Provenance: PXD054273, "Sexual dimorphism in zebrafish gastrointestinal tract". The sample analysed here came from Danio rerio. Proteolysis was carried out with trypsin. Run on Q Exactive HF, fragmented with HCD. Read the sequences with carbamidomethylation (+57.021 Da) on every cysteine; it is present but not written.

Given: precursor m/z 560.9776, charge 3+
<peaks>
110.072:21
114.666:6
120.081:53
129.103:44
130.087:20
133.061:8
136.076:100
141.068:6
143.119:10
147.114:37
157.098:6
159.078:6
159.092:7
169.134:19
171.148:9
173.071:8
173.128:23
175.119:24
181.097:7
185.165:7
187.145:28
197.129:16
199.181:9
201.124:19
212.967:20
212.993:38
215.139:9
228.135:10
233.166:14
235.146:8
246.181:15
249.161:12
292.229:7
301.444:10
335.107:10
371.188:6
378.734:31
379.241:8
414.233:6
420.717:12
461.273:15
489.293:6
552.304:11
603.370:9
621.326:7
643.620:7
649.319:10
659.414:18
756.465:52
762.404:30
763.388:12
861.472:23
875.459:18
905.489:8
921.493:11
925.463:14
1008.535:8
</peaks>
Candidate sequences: {"YLDKELYPVVTGGVK": "99%"}
Modified residues: none | Calculated monoisotopic mass: 1679.9134 Da | Explained intensity: 42% | Backbone bonds with an ion: 7 of 14 | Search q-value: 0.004 | From protein: Aldehyde dehydrogenase family 3 member A2b isoform X1 (aldh3a2b, A0AC58I8M7) | Location: 157-171 | Taxon: Danio rerio | Neutral mass: 1679.911 Da
Assigned peaks: 136.076 (immonium Y); 756.465 (y8+); 129.103 (y1-H2O+); 147.114 (y1+); 378.734 (y8++); 762.404 (b6+); 130.087 (y1-NH3+); 659.414 (y7+); 246.181 (y2+); 461.273 (y5+); 925.463 (b7+); 249.161 (a2+); 649.319 (b5+); 621.326 (a5+)